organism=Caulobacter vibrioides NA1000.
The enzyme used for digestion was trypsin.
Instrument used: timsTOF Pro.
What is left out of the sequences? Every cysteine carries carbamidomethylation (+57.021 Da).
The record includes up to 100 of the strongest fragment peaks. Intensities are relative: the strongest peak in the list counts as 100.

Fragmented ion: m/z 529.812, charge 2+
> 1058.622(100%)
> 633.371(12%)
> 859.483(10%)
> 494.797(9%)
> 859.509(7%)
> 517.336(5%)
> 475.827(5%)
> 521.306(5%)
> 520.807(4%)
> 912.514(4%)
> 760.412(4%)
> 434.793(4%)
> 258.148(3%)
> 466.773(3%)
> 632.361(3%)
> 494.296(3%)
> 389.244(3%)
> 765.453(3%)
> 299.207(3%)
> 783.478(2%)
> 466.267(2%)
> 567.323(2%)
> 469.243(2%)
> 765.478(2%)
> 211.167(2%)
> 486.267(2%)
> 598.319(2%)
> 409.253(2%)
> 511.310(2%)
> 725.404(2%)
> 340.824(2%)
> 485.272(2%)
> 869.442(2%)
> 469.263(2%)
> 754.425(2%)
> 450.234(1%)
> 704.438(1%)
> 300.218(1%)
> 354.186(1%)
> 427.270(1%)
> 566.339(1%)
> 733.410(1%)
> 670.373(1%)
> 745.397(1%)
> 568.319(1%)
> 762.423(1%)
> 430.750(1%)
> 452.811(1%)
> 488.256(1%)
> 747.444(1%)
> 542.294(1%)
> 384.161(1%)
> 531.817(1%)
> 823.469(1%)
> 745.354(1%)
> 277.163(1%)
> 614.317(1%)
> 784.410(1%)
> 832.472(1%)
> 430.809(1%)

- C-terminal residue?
  Lysine, written K.

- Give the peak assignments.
  389.244 -> y3 +LEK | 517.336 -> y4 +K | 632.361 -> y5 +D | 760.412 -> y6 +Q | 859.483 -> y7 +V | 494.296 -> y8++ +K | 299.207 -> b3 +AKV | 427.270 -> b4 +Q | 542.294 -> b5 +D | 783.478 -> b7 +KL | 912.514 -> b8 +E | 258.148 -> y2-H2O | 409.253 -> b4-H2O | 765.453 -> b7-H2O | 520.807 -> parent-H2O++ | 521.306 -> parent-NH3++ | 1058.622 -> parent | 485.272 -> internal QDKL

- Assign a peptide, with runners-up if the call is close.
  AKVQDKLEK
ID confidence: high, 99%

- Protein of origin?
  GTPase Der (der, A0A0H3CA55), residues 240 to 248.

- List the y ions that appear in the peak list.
  y3, y4, y5, y6, y7 and y8.

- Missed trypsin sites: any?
  It contains 2, located after K2 and K6.

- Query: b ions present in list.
  b3, b4, b5, b7 and b8.